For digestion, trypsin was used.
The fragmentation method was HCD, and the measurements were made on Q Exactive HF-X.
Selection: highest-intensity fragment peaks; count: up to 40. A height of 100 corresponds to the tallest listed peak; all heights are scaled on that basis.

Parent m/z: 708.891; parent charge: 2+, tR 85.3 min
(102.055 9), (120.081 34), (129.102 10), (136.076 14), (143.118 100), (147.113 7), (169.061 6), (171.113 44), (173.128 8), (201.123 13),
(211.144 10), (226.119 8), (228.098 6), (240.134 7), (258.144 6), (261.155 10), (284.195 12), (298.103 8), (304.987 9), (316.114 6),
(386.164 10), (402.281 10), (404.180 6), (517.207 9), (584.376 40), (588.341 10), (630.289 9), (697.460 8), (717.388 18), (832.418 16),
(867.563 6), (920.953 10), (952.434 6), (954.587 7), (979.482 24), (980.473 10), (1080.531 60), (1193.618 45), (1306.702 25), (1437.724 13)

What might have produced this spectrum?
{"EGEFSGLIPLINK": 0.99}

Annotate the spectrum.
{"147.113": "y(1) +K", "261.155": "y(2) +N", "584.376": "y(5) +PLI", "697.460": "y(6) +I", "867.563": "y(8) +GL", "954.587": "y(9) +S", "316.114": "b(3) +EGE", "129.102": "y(1)-H2O", "169.061": "b(2)-H2O", "298.103": "b(3)-H2O", "102.055": "a(1)", "240.134": "internal-SGL-H2O", "258.144": "internal-SGL", "120.081": "imm F"}
Likely interfering peptide: GILSGTSAMLLTFDEGEVRK (3+, m/z 708.71): b(2) 171.113, b(3) 284.195, y(3) 402.281, y(5) 588.341, y(6) 717.388, y(7) 832.418, y(8) 979.482, y(9) 1080.531, y(10) 1193.618, y(11) 1306.702